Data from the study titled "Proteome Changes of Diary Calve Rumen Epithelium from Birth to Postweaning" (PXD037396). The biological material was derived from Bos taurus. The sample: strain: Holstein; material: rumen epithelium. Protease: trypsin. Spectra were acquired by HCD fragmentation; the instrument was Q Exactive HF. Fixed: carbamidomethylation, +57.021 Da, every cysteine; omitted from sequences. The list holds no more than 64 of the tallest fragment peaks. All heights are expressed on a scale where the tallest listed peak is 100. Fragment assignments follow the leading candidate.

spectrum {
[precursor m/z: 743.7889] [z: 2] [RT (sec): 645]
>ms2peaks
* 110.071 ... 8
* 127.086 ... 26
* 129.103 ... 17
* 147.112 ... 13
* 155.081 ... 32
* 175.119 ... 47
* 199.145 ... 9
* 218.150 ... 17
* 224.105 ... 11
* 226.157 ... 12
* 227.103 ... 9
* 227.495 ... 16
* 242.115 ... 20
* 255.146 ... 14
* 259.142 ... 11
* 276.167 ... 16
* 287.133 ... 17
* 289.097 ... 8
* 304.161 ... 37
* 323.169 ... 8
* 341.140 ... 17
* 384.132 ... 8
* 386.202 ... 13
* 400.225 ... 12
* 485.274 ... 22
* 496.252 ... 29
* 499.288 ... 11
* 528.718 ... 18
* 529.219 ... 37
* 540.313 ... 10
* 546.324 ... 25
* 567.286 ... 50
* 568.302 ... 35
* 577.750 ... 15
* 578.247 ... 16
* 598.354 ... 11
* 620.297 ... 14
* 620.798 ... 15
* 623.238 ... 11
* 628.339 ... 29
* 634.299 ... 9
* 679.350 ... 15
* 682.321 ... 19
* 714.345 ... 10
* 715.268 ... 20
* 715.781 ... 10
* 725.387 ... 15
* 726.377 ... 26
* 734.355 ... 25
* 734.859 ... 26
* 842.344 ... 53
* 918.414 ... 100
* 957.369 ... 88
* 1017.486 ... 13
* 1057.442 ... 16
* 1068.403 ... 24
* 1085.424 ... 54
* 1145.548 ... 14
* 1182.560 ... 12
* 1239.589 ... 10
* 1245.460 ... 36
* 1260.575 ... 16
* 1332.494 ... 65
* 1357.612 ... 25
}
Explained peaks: {"a2": 127.086, "b2": 155.081, "y1": 175.119, "b3-H2O": 224.105, "b3": 242.115, "y2-NH3": 259.142, "y2": 276.167, "int. CQ": 289.097, "b4-H2O": 384.132, "y4": 496.252, "y5": 567.286, "y10++": 623.238, "y6": 682.321, "y12++": 715.268, "y7": 842.344, "y8": 957.369, "y9-NH3": 1068.403, "y9": 1085.424, "y10": 1245.460, "y11": 1332.494}
ID: GPSCQDCDAGYTR
How sure: 99%
PTMs: only the fixed ones | Precursor mass error: +1.3 ppm | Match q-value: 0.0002 | Organism: Bos taurus | Precursor neutral mass: 1485.563 Da | Order taken from the database: G10-Y11